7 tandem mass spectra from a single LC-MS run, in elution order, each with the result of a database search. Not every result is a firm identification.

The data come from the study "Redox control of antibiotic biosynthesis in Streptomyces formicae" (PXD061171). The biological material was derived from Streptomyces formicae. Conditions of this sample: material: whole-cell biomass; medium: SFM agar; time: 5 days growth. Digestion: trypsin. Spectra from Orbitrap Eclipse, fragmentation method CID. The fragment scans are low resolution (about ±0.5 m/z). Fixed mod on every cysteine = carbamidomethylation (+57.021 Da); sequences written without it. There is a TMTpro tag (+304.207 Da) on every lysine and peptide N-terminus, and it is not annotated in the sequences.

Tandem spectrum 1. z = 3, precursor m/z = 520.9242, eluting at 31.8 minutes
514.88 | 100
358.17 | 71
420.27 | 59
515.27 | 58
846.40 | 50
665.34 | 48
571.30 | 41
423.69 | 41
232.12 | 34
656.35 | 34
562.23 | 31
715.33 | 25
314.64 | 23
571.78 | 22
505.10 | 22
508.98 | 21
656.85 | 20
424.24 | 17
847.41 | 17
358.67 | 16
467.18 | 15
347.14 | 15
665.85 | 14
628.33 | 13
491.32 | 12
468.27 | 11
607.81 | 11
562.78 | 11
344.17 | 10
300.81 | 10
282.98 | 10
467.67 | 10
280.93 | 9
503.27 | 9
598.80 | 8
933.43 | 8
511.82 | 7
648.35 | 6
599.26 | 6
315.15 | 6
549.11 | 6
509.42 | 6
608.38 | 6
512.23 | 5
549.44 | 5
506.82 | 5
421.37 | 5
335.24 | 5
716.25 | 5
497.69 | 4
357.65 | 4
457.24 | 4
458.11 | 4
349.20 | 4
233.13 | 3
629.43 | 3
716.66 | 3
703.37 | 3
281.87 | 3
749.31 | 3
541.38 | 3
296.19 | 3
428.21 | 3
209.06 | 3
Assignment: DAHSPTVSDDGR [99%]
Annotation:
514.88 | 100 [precursor-H2O+++]
358.17 | 71 [unassigned]
420.27 | 59 [b1]
515.27 | 58 [unassigned]
846.40 | 50 [y8]
665.34 | 48 [b10++]
571.30 | 41 [y11++]
423.69 | 41 [y8++]
232.12 | 34 [y2]
656.35 | 34 [b10-H2O++]
562.23 | 31 [unassigned]
715.33 | 25 [b4]
314.64 | 23 [b3++]
571.78 | 22 [unassigned]
505.10 | 22 [unassigned]
508.98 | 21 [unassigned]
656.85 | 20 [unassigned]
424.24 | 17 [unassigned]
847.41 | 17 [y8 M+1]
358.67 | 16 [b4++]
467.18 | 15 [y9++]
347.14 | 15 [y3]
665.85 | 14 [unassigned]
628.33 | 13 [b3]
491.32 | 12 [b2]
468.27 | 11 [unassigned]
607.81 | 11 [b9++]
562.78 | 11 [unassigned]
344.17 | 10 [unassigned]
300.81 | 10 [unassigned]
282.98 | 10 [unassigned]
467.67 | 10 [unassigned]
280.93 | 9 [unassigned]
503.27 | 9 [unassigned]
598.80 | 8 [b9-H2O++]
933.43 | 8 [y9]
511.82 | 7 [unassigned]
648.35 | 6 [y6]
599.26 | 6 [unassigned]
315.15 | 6 [unassigned]
549.11 | 6 [unassigned]
509.42 | 6 [unassigned]
608.38 | 6 [unassigned]
512.23 | 5 [unassigned]
549.44 | 5 [unassigned]
506.82 | 5 [b7++]
421.37 | 5 [b1 M+1]
335.24 | 5 [unassigned]
716.25 | 5 [b4 M+1]
497.69 | 4 [unassigned]
357.65 | 4 [unassigned]
457.24 | 4 [b6++]
458.11 | 4 [unassigned]
349.20 | 4 [unassigned]
233.13 | 3 [unassigned]
629.43 | 3 [b3 M+1]
716.66 | 3 [unassigned]
703.37 | 3 [unassigned]
281.87 | 3 [unassigned]
749.31 | 3 [y7]
541.38 | 3 [unassigned]
296.19 | 3 [unassigned]
428.21 | 3 [unassigned]
209.06 | 3 [unassigned]

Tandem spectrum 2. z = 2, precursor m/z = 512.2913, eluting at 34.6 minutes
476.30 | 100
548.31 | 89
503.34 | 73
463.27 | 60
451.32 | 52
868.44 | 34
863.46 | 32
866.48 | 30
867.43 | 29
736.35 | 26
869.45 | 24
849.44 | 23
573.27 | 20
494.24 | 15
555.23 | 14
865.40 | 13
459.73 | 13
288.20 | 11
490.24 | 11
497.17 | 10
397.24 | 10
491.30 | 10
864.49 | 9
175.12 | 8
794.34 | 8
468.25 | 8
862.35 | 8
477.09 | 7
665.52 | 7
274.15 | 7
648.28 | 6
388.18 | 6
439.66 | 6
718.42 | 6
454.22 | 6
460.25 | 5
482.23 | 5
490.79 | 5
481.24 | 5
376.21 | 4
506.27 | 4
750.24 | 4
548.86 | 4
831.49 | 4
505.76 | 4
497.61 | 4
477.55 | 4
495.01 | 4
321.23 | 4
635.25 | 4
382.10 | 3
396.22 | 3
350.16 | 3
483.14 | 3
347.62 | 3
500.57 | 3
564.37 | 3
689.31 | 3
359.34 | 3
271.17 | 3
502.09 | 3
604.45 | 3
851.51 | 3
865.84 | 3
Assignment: AGDSTLR [95%]
Annotation:
476.30 | 100 [y4]
548.31 | 89 [b3]
503.34 | 73 [precursor-H2O++]
463.27 | 60 [unassigned]
451.32 | 52 [unassigned]
868.44 | 34 [unassigned]
863.46 | 32 [unassigned]
866.48 | 30 [unassigned]
867.43 | 29 [unassigned]
736.35 | 26 [b5]
869.45 | 24 [unassigned]
849.44 | 23 [b6]
573.27 | 20 [y5-H2O]
494.24 | 15 [unassigned]
555.23 | 14 [unassigned]
865.40 | 13 [unassigned]
459.73 | 13 [unassigned]
288.20 | 11 [y2]
490.24 | 11 [unassigned]
497.17 | 10 [unassigned]
397.24 | 10 [unassigned]
491.30 | 10 [unassigned]
864.49 | 9 [unassigned]
175.12 | 8 [y1]
794.34 | 8 [unassigned]
468.25 | 8 [unassigned]
862.35 | 8 [unassigned]
477.09 | 7 [unassigned]
665.52 | 7 [unassigned]
274.15 | 7 [unassigned]
648.28 | 6 [y6]
388.18 | 6 [unassigned]
439.66 | 6 [unassigned]
718.42 | 6 [b5-H2O]
454.22 | 6 [unassigned]
460.25 | 5 [unassigned]
482.23 | 5 [unassigned]
490.79 | 5 [unassigned]
481.24 | 5 [unassigned]
376.21 | 4 [b1]
506.27 | 4 [unassigned]
750.24 | 4 [unassigned]
548.86 | 4 [unassigned]
831.49 | 4 [b6-H2O]
505.76 | 4 [unassigned]
497.61 | 4 [unassigned]
477.55 | 4 [unassigned]
495.01 | 4 [unassigned]
321.23 | 4 [unassigned]
635.25 | 4 [b4]
382.10 | 3 [unassigned]
396.22 | 3 [unassigned]
350.16 | 3 [unassigned]
483.14 | 3 [unassigned]
347.62 | 3 [unassigned]
500.57 | 3 [unassigned]
564.37 | 3 [unassigned]
689.31 | 3 [unassigned]
359.34 | 3 [unassigned]
271.17 | 3 [y2-NH3]
502.09 | 3 [unassigned]
604.45 | 3 [unassigned]
851.51 | 3 [unassigned]
865.84 | 3 [unassigned]

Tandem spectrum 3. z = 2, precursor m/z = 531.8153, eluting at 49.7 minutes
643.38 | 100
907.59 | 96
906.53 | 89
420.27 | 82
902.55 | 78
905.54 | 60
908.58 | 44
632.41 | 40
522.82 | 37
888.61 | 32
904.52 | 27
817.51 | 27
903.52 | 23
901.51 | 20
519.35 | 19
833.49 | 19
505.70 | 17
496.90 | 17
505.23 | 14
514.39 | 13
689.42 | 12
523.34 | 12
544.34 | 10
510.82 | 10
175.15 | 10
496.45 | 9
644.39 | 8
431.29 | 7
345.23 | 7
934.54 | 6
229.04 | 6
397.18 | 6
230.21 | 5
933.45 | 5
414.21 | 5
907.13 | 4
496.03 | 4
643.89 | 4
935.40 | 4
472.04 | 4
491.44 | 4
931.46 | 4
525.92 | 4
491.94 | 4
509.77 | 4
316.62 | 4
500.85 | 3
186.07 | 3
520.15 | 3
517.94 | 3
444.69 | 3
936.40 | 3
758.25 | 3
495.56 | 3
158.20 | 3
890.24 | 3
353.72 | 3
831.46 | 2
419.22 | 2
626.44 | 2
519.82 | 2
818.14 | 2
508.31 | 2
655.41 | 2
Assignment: DVLGQAR [65%] or DVIGQAR [30%]
Annotation for the first candidate:
643.38 | 100 [y6]
907.59 | 96 [unassigned]
906.53 | 89 [unassigned]
420.27 | 82 [b1]
902.55 | 78 [unassigned]
905.54 | 60 [unassigned]
908.58 | 44 [unassigned]
632.41 | 40 [b3]
522.82 | 37 [precursor-H2O++]
888.61 | 32 [b6]
904.52 | 27 [unassigned]
817.51 | 27 [b5]
903.52 | 23 [unassigned]
901.51 | 20 [unassigned]
519.35 | 19 [b2]
833.49 | 19 [unassigned]
505.70 | 17 [unassigned]
496.90 | 17 [unassigned]
505.23 | 14 [unassigned]
514.39 | 13 [unassigned]
689.42 | 12 [b4]
523.34 | 12 [unassigned]
544.34 | 10 [y5]
510.82 | 10 [unassigned]
175.15 | 10 [y1]
496.45 | 9 [unassigned]
644.39 | 8 [unassigned]
431.29 | 7 [y4]
345.23 | 7 [unassigned]
934.54 | 6 [unassigned]
229.04 | 6 [unassigned]
397.18 | 6 [unassigned]
230.21 | 5 [unassigned]
933.45 | 5 [unassigned]
414.21 | 5 [y4-NH3]
907.13 | 4 [unassigned]
496.03 | 4 [unassigned]
643.89 | 4 [unassigned]
935.40 | 4 [unassigned]
472.04 | 4 [unassigned]
491.44 | 4 [a2]
931.46 | 4 [unassigned]
525.92 | 4 [unassigned]
491.94 | 4 [unassigned]
509.77 | 4 [unassigned]
316.62 | 4 [unassigned]
500.85 | 3 [unassigned]
186.07 | 3 [unassigned]
520.15 | 3 [unassigned]
517.94 | 3 [unassigned]
444.69 | 3 [unassigned]
936.40 | 3 [unassigned]
758.25 | 3 [unassigned]
495.56 | 3 [unassigned]
158.20 | 3 [y1-NH3]
890.24 | 3 [unassigned]
353.72 | 3 [unassigned]
831.46 | 2 [unassigned]
419.22 | 2 [unassigned]
626.44 | 2 [y6-NH3]
519.82 | 2 [unassigned]
818.14 | 2 [unassigned]
508.31 | 2 [unassigned]
655.41 | 2 [unassigned]

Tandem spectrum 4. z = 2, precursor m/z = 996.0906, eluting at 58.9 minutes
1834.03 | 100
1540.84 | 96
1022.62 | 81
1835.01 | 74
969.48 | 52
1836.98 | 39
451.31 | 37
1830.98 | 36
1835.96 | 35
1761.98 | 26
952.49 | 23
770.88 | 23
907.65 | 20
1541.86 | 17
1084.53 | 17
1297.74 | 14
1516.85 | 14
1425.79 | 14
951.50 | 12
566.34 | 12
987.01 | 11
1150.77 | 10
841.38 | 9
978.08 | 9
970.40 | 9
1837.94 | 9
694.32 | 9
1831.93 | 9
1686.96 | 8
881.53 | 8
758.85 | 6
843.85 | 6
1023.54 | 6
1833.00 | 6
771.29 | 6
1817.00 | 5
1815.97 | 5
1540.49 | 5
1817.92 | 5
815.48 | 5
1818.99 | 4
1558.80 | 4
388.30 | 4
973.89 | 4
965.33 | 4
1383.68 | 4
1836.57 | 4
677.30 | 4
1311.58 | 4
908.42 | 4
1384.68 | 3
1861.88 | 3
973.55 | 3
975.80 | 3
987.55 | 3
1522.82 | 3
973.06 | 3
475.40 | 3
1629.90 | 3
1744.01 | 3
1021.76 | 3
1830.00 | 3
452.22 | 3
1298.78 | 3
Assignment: GIKDQFQDK [99%]
Annotation:
1834.03 | 100 [unassigned]
1540.84 | 96 [b8]
1022.62 | 81 [b4]
1835.01 | 74 [unassigned]
969.48 | 52 [y5]
1836.98 | 39 [unassigned]
451.31 | 37 [y1]
1830.98 | 36 [unassigned]
1835.96 | 35 [unassigned]
1761.98 | 26 [unassigned]
952.49 | 23 [y5-NH3]
770.88 | 23 [b8++]
907.65 | 20 [b3]
1541.86 | 17 [b8 M+1]
1084.53 | 17 [y6]
1297.74 | 14 [b6]
1516.85 | 14 [y7]
1425.79 | 14 [b7]
951.50 | 12 [y5-H2O]
566.34 | 12 [y2]
987.01 | 11 [precursor-H2O++]
1150.77 | 10 [b5]
841.38 | 9 [y4]
978.08 | 9 [unassigned]
970.40 | 9 [y5 M+1]
1837.94 | 9 [unassigned]
694.32 | 9 [y3]
1831.93 | 9 [unassigned]
1686.96 | 8 [unassigned]
881.53 | 8 [unassigned]
758.85 | 6 [y7++]
843.85 | 6 [unassigned]
1023.54 | 6 [b4 M+1]
1833.00 | 6 [unassigned]
771.29 | 6 [unassigned]
1817.00 | 5 [unassigned]
1815.97 | 5 [unassigned]
1540.49 | 5 [unassigned]
1817.92 | 5 [unassigned]
815.48 | 5 [y8++]
1818.99 | 4 [unassigned]
1558.80 | 4 [unassigned]
388.30 | 4 [unassigned]
973.89 | 4 [unassigned]
965.33 | 4 [unassigned]
1383.68 | 4 [unassigned]
1836.57 | 4 [unassigned]
677.30 | 4 [y3-NH3]
1311.58 | 4 [unassigned]
908.42 | 4 [unassigned]
1384.68 | 3 [unassigned]
1861.88 | 3 [unassigned]
973.55 | 3 [unassigned]
975.80 | 3 [unassigned]
987.55 | 3 [unassigned]
1522.82 | 3 [b8-H2O]
973.06 | 3 [unassigned]
475.40 | 3 [b2]
1629.90 | 3 [y8]
1744.01 | 3 [unassigned]
1021.76 | 3 [unassigned]
1830.00 | 3 [unassigned]
452.22 | 3 [y1 M+1]
1298.78 | 3 [b6 M+1]

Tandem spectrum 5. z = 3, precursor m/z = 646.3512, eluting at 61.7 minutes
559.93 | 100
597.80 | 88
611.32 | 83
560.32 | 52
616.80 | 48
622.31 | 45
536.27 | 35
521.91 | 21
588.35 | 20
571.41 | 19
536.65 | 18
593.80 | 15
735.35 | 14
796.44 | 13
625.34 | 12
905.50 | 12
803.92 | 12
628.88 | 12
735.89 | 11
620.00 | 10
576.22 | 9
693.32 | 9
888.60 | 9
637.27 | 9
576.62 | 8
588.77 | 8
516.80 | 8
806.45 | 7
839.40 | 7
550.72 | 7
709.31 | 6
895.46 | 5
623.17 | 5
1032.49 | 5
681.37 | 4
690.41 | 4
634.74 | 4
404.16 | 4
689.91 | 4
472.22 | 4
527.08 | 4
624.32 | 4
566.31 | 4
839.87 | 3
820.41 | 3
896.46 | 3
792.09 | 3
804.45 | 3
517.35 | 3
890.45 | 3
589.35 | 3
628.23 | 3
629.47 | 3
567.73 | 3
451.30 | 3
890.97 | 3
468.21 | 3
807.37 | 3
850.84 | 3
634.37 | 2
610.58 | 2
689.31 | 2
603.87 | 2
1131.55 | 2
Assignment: TTGEIVHVDGGVHAIGA [99%]
Annotation:
559.93 | 100 [b14+++]
597.80 | 88 [b15+++]
611.32 | 83 [unassigned]
560.32 | 52 [unassigned]
616.80 | 48 [b16+++]
622.31 | 45 [unassigned]
536.27 | 35 [a3]
521.91 | 21 [b7++]
588.35 | 20 [unassigned]
571.41 | 19 [b8++]
536.65 | 18 [b13+++]
593.80 | 15 [unassigned]
735.35 | 14 [b12++]
796.44 | 13 [y9]
625.34 | 12 [unassigned]
905.50 | 12 [b6]
803.92 | 12 [b13++]
628.88 | 12 [b9++]
735.89 | 11 [unassigned]
620.00 | 10 [b9-H2O++]
576.22 | 9 [unassigned]
693.32 | 9 [b4]
888.60 | 9 [unassigned]
637.27 | 9 [unassigned]
576.62 | 8 [unassigned]
588.77 | 8 [unassigned]
516.80 | 8 [y11++]
806.45 | 7 [b5]
839.40 | 7 [b14++]
550.72 | 7 [unassigned]
709.31 | 6 [unassigned]
895.46 | 5 [y10]
623.17 | 5 [unassigned]
1032.49 | 5 [y11]
681.37 | 4 [y8]
690.41 | 4 [unassigned]
634.74 | 4 [unassigned]
404.16 | 4 [unassigned]
689.91 | 4 [unassigned]
472.22 | 4 [unassigned]
527.08 | 4 [unassigned]
624.32 | 4 [unassigned]
566.31 | 4 [y12++]
839.87 | 3 [unassigned]
820.41 | 3 [unassigned]
896.46 | 3 [y10 M+1]
792.09 | 3 [unassigned]
804.45 | 3 [unassigned]
517.35 | 3 [unassigned]
890.45 | 3 [unassigned]
589.35 | 3 [unassigned]
628.23 | 3 [unassigned]
629.47 | 3 [unassigned]
567.73 | 3 [unassigned]
451.30 | 3 [unassigned]
890.97 | 3 [unassigned]
468.21 | 3 [y5]
807.37 | 3 [b5 M+1]
850.84 | 3 [unassigned]
634.37 | 2 [unassigned]
610.58 | 2 [unassigned]
689.31 | 2 [unassigned]
603.87 | 2 [unassigned]
1131.55 | 2 [y12]

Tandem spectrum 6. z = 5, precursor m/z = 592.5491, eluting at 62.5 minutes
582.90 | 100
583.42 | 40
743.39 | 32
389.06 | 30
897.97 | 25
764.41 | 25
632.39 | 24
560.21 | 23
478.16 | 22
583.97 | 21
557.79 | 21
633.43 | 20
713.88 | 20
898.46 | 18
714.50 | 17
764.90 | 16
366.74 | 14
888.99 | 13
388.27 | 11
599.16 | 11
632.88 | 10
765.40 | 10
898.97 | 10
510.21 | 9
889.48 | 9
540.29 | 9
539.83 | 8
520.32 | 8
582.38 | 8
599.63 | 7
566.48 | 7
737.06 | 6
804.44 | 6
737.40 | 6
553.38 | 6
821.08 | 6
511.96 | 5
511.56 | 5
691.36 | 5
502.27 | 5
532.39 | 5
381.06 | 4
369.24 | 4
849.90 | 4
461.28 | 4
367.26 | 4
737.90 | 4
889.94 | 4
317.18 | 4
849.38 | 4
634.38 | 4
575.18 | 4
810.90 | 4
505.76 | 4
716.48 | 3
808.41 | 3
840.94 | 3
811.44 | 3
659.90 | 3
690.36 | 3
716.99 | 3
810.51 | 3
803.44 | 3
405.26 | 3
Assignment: TNLVKPGLTYANPASTDRK [99%]
Annotation:
582.90 | 100 [b5++]
583.42 | 40 [unassigned]
743.39 | 32 [y15+++]
389.06 | 30 [unassigned]
897.97 | 25 [y14++]
764.41 | 25 [y11++]
632.39 | 24 [y9++]
560.21 | 23 [unassigned]
478.16 | 22 [unassigned]
583.97 | 21 [unassigned]
557.79 | 21 [unassigned]
633.43 | 20 [unassigned]
713.88 | 20 [y10++]
898.46 | 18 [unassigned]
714.50 | 17 [unassigned]
764.90 | 16 [unassigned]
366.74 | 14 [unassigned]
888.99 | 13 [unassigned]
388.27 | 11 [unassigned]
599.16 | 11 [y14+++]
632.88 | 10 [unassigned]
765.40 | 10 [unassigned]
898.97 | 10 [unassigned]
510.21 | 9 [y11+++]
889.48 | 9 [unassigned]
540.29 | 9 [unassigned]
539.83 | 8 [y7++]
520.32 | 8 [b2]
582.38 | 8 [unassigned]
599.63 | 7 [unassigned]
566.48 | 7 [unassigned]
737.06 | 6 [unassigned]
804.44 | 6 [unassigned]
737.40 | 6 [unassigned]
553.38 | 6 [unassigned]
821.08 | 6 [y12++]
511.96 | 5 [unassigned]
511.56 | 5 [unassigned]
691.36 | 5 [unassigned]
502.27 | 5 [b2-H2O]
532.39 | 5 [unassigned]
381.06 | 4 [unassigned]
369.24 | 4 [unassigned]
849.90 | 4 [unassigned]
461.28 | 4 [unassigned]
367.26 | 4 [unassigned]
737.90 | 4 [unassigned]
889.94 | 4 [unassigned]
317.18 | 4 [unassigned]
849.38 | 4 [unassigned]
634.38 | 4 [unassigned]
575.18 | 4 [unassigned]
810.90 | 4 [unassigned]
505.76 | 4 [unassigned]
716.48 | 3 [unassigned]
808.41 | 3 [unassigned]
840.94 | 3 [unassigned]
811.44 | 3 [unassigned]
659.90 | 3 [unassigned]
690.36 | 3 [unassigned]
716.99 | 3 [unassigned]
810.51 | 3 [unassigned]
803.44 | 3 [unassigned]
405.26 | 3 [unassigned]

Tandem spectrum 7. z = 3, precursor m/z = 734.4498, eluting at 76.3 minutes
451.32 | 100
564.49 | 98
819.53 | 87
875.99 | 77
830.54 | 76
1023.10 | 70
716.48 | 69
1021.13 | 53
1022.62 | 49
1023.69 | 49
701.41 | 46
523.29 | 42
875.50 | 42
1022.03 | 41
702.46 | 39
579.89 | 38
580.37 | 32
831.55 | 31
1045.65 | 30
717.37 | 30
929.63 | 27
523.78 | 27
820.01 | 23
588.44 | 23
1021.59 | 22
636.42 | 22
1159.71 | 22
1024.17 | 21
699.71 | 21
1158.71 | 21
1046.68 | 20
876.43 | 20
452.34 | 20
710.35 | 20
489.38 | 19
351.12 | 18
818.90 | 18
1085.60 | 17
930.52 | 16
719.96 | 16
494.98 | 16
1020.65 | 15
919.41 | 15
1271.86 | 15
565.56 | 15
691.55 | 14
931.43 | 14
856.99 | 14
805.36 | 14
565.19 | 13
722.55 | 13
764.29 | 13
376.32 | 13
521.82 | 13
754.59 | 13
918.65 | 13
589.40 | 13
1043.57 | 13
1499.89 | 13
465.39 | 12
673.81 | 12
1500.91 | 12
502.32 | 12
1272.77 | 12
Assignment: AIVQSQGGILVEHLK via the M+1 peak [90%]
Annotation:
451.32 | 100 [y1]
564.49 | 98 [y2]
819.53 | 87 [unassigned]
875.99 | 77 [b14++]
830.54 | 76 [y4]
1023.10 | 70 [unassigned]
716.48 | 69 [b4]
1021.13 | 53 [unassigned]
1022.62 | 49 [unassigned]
1023.69 | 49 [unassigned]
701.41 | 46 [y3]
523.29 | 42 [b8++]
875.50 | 42 [unassigned]
1022.03 | 41 [unassigned]
702.46 | 39 [unassigned]
579.89 | 38 [b9++]
580.37 | 32 [unassigned]
831.55 | 31 [y4 M+1]
1045.65 | 30 [b8]
717.37 | 30 [b4 M+1]
929.63 | 27 [y5]
523.78 | 27 [unassigned]
820.01 | 23 [unassigned]
588.44 | 23 [b3]
1021.59 | 22 [unassigned]
636.42 | 22 [b10++]
1159.71 | 22 [unassigned]
1024.17 | 21 [unassigned]
699.71 | 21 [y10++]
1158.71 | 21 [b9]
1046.68 | 20 [b8 M+1]
876.43 | 20 [unassigned]
452.34 | 20 [y1 M+1]
710.35 | 20 [unassigned]
489.38 | 19 [b2]
351.12 | 18 [unassigned]
818.90 | 18 [b13++]
1085.60 | 17 [unassigned]
930.52 | 16 [y5 M+1]
719.96 | 16 [unassigned]
494.98 | 16 [b7++]
1020.65 | 15 [unassigned]
919.41 | 15 [unassigned]
1271.86 | 15 [b10]
565.56 | 15 [unassigned]
691.55 | 14 [unassigned]
931.43 | 14 [unassigned]
856.99 | 14 [y13++]
805.36 | 14 [unassigned]
565.19 | 13 [unassigned]
722.55 | 13 [unassigned]
764.29 | 13 [unassigned]
376.32 | 13 [b1]
521.82 | 13 [y6++]
754.59 | 13 [unassigned]
918.65 | 13 [unassigned]
589.40 | 13 [unassigned]
1043.57 | 13 [unassigned]
1499.89 | 13 [b12]
465.39 | 12 [y5++]
673.81 | 12 [unassigned]
1500.91 | 12 [b12 M+1]
502.32 | 12 [unassigned]
1272.77 | 12 [b10 M+1]